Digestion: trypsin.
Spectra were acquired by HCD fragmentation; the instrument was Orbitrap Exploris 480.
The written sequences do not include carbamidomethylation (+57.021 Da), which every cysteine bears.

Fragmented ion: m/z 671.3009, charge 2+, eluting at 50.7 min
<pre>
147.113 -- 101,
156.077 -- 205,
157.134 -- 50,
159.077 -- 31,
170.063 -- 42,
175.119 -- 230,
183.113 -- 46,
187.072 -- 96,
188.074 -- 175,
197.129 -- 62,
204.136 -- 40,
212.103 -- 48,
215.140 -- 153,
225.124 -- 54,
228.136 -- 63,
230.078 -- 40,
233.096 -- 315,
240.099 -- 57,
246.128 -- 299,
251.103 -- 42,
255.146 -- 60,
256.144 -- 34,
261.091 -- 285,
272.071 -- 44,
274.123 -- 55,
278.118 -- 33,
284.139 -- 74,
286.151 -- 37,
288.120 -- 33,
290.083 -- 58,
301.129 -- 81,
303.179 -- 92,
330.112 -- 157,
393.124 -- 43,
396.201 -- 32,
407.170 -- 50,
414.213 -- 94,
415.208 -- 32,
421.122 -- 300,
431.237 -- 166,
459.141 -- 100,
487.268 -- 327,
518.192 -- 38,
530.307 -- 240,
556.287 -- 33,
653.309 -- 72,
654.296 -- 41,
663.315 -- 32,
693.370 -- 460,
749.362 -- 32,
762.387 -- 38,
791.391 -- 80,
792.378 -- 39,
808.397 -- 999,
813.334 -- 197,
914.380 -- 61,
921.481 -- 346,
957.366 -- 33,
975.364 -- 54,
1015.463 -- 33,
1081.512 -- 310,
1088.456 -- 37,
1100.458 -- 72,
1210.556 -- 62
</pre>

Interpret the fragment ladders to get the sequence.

The precursor has m/z 671.3009 and charge 2+, which gives a neutral mass of 1340.587 Da.

From a start of water plus a proton (19.018), the y ions read from the C-terminal end:
y1 175.119: +156.101 = R
y2 303.179: +128.060 = Q
y3 431.237: +128.058 = Q
y4 530.307: +99.070 = V
y5 693.370: +163.063 = Y
y6 808.397: +115.027 = possibly D
y7 921.481: +113.084 = L/I
y8 1081.512: +160.031 = C(+57.02)
y9 1210.556: +129.044 = E
The whole peptide (MH+) lies 131.04 above the last y ion, matching M

Reading from the N-terminal end, the b series starts at a proton (1.007):
b2 261.091: +260.084 = possibly E + M
b3 421.122: +160.031 = C(+57.02)

What the steps support is MECL[115.027]YVQQR; they leave the rest open. Mass does not tell L from I, so L stands for either.

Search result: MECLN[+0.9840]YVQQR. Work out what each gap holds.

Gap 115.027 -> N[+0.9840] (115.027)
The whole peptide comes to 1340.585 Da, against 1340.587 measured.

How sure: 99%
Assignments: 808.40 y6, 693.37 y5, 921.48 y7, 233.10 a2, 1081.51 y8, 421.12 b3, 246.13 internal-CL-CO, 261.09 b2, 530.31 y4, 175.12 y1, 431.24 y3, 414.21 y3-NH3, 303.18 y2, 228.14 internal-VQ, 1210.56 y9, 290.08 internal-EC, 274.12 internal-CL, 272.07 internal-EC-H2O, 393.12 a3, 518.19 internal-ECLN[+0.9840], 286.15 y2-NH3